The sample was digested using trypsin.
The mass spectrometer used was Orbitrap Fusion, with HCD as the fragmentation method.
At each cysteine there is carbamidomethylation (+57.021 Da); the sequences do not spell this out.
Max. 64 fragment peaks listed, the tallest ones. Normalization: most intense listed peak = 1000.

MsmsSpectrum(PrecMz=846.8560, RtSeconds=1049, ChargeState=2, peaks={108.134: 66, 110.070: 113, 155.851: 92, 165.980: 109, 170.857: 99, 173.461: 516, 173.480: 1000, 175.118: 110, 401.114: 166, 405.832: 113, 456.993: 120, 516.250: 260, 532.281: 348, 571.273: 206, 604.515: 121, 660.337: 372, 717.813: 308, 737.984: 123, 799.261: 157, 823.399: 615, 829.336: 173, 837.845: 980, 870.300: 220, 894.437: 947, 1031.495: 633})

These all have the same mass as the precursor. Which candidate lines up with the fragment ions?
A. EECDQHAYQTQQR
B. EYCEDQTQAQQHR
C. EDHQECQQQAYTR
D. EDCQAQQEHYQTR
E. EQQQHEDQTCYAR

EECDQHAYQTQQR, candidate A.

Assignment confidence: 99%
Ions assigned:
837.845: precursor-H2O^2+
894.437: y7
1031.495: y8
823.399: y6
660.337: y5
532.281: y4
717.813: y11^2+
516.250: y8^2+
870.300: b7
571.273: y9-H2O^2+
401.114: b3-H2O
799.261: b6
110.070: immonium H
175.118: y1